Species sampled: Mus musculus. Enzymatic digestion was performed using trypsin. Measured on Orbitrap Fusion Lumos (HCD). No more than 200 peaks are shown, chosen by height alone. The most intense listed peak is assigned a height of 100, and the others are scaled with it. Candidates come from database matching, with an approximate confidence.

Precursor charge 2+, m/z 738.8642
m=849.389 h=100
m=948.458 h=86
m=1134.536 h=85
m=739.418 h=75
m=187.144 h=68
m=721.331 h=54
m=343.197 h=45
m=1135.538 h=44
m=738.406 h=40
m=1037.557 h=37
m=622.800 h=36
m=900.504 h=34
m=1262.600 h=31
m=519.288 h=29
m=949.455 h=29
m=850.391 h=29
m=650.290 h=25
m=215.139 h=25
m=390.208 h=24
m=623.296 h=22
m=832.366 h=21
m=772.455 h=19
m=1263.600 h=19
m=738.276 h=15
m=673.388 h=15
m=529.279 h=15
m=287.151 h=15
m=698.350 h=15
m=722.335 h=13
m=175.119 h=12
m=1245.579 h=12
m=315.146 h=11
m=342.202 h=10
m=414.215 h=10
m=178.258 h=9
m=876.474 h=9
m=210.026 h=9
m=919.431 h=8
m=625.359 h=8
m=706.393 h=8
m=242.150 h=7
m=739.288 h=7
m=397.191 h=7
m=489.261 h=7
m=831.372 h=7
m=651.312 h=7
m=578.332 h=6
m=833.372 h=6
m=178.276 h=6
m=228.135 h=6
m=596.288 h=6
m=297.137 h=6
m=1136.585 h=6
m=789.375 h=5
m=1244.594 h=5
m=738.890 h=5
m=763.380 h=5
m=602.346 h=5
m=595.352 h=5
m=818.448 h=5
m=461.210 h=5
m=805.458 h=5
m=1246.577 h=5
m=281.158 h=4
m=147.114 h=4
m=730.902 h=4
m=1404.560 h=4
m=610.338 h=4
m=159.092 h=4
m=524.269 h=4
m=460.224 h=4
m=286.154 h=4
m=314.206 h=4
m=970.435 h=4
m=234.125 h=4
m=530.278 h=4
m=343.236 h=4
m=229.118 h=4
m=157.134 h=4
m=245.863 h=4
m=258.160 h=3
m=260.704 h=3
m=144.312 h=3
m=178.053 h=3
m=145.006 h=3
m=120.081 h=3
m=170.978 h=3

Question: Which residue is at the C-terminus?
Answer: R, arginine.

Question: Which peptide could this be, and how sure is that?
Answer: TIQWVQAMEGSAR (prob. 99%)

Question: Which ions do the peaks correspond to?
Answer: 159.092 imm. W | 175.119 y(1) | 187.144 a(2) | 215.139 b(2) | 228.135 VQ internal | 242.150 IQ internal | 258.160 WV-CO internal | 286.154 WV internal | 287.151 QW-CO internal | 315.146 QW internal | 343.197 b(3) | 390.208 y(4) | 414.215 QWV internal | 529.279 b(4) | 530.278 b(4) isotope | 610.338 b(5)-H2O | 622.800 y(11)-H2O++ | 623.296 y(11)-H2O++ isotope | 650.290 y(6) | 721.331 y(7) | 722.335 y(7) isotope | 831.372 y(8)-H2O | 832.366 y(8)-NH3 | 833.372 y(8)-NH3 isotope | 849.389 y(8) | 850.391 y(8) isotope | 948.458 y(9) | 949.455 y(9) isotope | 1134.536 y(10) | 1135.538 y(10) isotope | 1244.594 y(11)-H2O | 1245.579 y(11)-NH3 | 1246.577 y(11)-NH3 isotope | 1262.600 y(11) | 1263.600 y(11) isotope
Another precursor seems to contribute: LDIVHQVAIWQR [z=2] - 229.118 b(2) | 342.202 b(3) | 489.261 y(3) | 578.332 b(5) | 602.346 y(4) | 706.393 b(6) | 805.458 b(7) | 900.504 y(7)